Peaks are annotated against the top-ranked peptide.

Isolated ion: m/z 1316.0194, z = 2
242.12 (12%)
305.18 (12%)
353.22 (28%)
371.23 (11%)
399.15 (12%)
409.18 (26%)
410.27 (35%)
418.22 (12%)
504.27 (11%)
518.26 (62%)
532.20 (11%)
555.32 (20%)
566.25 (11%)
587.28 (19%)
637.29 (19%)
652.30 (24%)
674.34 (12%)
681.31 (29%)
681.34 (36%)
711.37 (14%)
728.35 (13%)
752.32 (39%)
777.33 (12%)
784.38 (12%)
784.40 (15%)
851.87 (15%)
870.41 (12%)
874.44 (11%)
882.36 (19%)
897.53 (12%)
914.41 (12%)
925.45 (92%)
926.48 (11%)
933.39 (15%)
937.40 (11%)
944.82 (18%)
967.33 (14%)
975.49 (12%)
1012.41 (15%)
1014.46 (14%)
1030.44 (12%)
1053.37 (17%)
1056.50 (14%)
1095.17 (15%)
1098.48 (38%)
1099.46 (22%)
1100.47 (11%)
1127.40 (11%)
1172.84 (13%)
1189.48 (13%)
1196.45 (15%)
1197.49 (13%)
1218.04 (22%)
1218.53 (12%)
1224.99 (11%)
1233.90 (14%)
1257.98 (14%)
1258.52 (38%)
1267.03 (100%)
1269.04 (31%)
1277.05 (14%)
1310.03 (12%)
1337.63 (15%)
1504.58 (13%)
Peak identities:
y5	518.26
y6	681.34
y8	925.45
y12	1337.63
y13	1504.58
b3	409.18
b5	637.29
b6	752.32
b8	1012.41
y18-18^2	1053.37
b4-98	410.27
b8-98	914.41
b10-98	1196.45
b16-17^2	967.33
b19-18^2	1127.40
p-98^2	1267.03
internal PFYTG	566.25
Best match: LKS[Phospho]VEDEMDS[Phospho]PGEEPFYTGQGR
Chance of being right: 0.90
PTMs: phosphorylation on S3 and phosphorylation on S10
Chemical formula: C105H161N27O46P2S
Monoisotopic mass: 2630.0285 Da
Error: -1.6 ppm
Matched intensity: 42%
Backbone bonds with an ion: 9 of 21
Order not shown by the fragments: L1-S3, V4-E5, E7-M8, P11-E14, P15-F16, T18-R22

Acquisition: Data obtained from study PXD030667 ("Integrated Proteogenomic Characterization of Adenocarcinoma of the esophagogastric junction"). The sample originates from Homo sapiens. Enzyme used for proteolysis: trypsin. These spectra were measured on autoflex.